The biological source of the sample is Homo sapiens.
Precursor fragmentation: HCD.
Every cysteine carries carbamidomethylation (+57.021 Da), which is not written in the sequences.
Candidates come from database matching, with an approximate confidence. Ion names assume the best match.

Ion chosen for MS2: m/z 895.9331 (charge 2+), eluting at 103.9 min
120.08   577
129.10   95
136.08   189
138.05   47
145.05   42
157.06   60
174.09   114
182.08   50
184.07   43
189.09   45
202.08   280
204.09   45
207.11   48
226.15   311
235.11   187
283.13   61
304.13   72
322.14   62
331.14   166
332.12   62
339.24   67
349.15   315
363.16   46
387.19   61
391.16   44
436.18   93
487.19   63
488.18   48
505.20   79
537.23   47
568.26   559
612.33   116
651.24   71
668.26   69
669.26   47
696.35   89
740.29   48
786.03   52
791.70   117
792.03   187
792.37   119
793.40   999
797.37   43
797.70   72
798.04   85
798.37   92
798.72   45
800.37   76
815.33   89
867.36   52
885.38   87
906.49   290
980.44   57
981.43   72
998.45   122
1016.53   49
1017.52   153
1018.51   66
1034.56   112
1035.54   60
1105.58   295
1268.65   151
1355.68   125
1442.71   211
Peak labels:
y_1	182.08
y_2	283.13
y_5	568.26
y_6	696.35
y_7	793.40
y_8	906.49
y_9	1034.56
y_10	1105.58
y_11	1268.65
y_12	1355.68
y_13	1442.71
b_2	202.08
b_3	349.15
b_4	436.18
b_9	998.45
y_9-H2O	1016.53
y_9-NH3	1017.52
b_2-H2O	184.07
b_3-H2O	331.14
b_3-NH3	332.12
b_5-H2O	505.20
b_6-H2O	668.26
b_6-NH3	669.26
b_7-NH3	740.29
b_8-H2O	867.36
b_9-H2O	980.44
b_9-NH3	981.43
a_2	174.09
internal TS	189.09
internal SF-CO	207.11
internal PK	226.15
internal SF	235.11
internal SFS-H2O	304.13
internal SFS	322.14
internal LPK	339.24
internal YAQ	363.16
internal PTST	387.19
internal PKPTST	612.33
imm(F)	120.08
imm(Y)	136.08
Call: NSFSSYAQLPKPTSTY, probability 0.99
Monoisotopic mass: 1789.8523 Da
Precursor error: -0.4 ppm
Matched intensity: 79%
Bond coverage: 12 of 15
Source protein: Spermatogenesis-defective protein 39 homolog (VIPAS39, Q9H9C1)
Protein positions: 92-107
Measured neutral mass: 1789.852 Da
Stretches of unproven order: N1-S2, P12-S14